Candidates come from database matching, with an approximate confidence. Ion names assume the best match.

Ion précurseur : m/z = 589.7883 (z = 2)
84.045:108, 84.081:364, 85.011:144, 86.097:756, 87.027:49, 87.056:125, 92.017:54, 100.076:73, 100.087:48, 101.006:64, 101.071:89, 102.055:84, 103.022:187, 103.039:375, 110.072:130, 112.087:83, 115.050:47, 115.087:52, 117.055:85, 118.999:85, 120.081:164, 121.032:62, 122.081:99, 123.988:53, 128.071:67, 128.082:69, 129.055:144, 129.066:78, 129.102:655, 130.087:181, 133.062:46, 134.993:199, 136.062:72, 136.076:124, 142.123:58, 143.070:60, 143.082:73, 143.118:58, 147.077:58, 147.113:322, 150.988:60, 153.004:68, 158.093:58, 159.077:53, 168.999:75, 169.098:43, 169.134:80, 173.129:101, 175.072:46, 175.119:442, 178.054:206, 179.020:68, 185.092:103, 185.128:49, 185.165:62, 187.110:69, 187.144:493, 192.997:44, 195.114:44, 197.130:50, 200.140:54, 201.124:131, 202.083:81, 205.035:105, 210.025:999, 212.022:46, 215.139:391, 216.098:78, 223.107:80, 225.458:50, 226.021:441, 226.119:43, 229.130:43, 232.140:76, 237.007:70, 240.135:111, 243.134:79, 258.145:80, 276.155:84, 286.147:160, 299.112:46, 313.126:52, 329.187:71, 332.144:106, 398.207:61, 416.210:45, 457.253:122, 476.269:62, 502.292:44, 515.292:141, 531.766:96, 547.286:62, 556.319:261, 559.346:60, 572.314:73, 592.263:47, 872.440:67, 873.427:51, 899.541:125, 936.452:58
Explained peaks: {"84.05": "imm E-18", "84.08": "imm K-17", "86.10": "imm L/I", "87.06": "imm N", "101.07": "imm Q", "102.06": "imm E", "129.10": "y1-18", "130.09": "y1-17", "147.11": "y1", "215.14": "a2", "243.13": "b2", "547.29": "y5", "936.45": "y8"}
Likeliest peptide: LEM(+15.99)EISQANK - high
Mods: oxidation on M3 | Theoretical neutral mass: 1177.5649 Da | Error: -2.4 ppm | Explained intensity: 26% | Bond coverage: 3 of 9 | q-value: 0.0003 | Species: Saccharomyces cerevisiae | Residues whose order the peaks leave open: L1-E2, M3-I5, S6-N9

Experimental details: Species listed for the study: Chlamydomonas reinhardtii and Saccharomyces cerevisiae. Sample details: material: cell lysate; medium: full medium with 2% glucose; extract: GFP-Trap co-immunoprecipitation, on-bead tryptic digest. The protease used was trypsin. The mass spectrometer used for acquisition was Q Exactive HF. Where isotope peaks gave a fragment's charge, it was converted to its singly charged m/z.